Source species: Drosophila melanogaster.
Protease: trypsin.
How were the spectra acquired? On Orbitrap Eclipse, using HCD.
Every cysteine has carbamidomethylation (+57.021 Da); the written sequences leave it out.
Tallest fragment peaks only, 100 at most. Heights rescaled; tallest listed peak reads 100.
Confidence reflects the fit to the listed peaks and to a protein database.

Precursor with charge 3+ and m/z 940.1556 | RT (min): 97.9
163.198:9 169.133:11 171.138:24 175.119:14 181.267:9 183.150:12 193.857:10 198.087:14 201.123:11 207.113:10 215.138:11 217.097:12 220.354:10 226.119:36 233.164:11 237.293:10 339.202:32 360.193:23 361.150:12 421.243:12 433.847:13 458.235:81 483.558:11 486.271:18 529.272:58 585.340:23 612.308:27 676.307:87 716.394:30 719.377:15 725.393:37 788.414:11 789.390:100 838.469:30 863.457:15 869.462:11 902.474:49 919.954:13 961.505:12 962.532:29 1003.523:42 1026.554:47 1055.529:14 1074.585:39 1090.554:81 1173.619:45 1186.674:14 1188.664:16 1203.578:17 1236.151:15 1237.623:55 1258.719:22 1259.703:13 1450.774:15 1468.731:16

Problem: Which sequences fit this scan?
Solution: LTYPQIFVAGSFSGLFSTLIM(ox)APGER - 99%

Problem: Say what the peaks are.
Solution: y1 +R = 175.119, y4 +PGE = 458.235, y5 +A = 529.272, y6 +M(ox) = 676.307, y7 +I = 789.390, y8 +L = 902.474, y9 +T = 1003.523, y10 +S = 1090.554, y11 +F = 1237.623, b2 +LT = 215.138, b6 = 716.394, b7 +F = 863.457, b8 +V = 962.532, b14 = 1468.731, y6-CH4SO = 612.308, y7-CH4SO = 725.393, y10-CH4SO = 1026.554, y11-CH4SO = 1173.619, y18-H2O^2+ = 919.954, b3-H2O = 360.193, int PQ = 226.119, int PQI = 339.202, int PQIF = 486.271, int PQIFV = 585.340

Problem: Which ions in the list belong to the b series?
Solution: b2, b6, b7, b8 and b14.

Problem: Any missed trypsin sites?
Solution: No missed cleavages.

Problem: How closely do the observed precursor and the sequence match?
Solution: +1.4 ppm, based on a calculated m/z of 940.1543.

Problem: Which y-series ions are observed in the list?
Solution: y1, y4, y5, y6, y7, y8, y9, y10 and y11.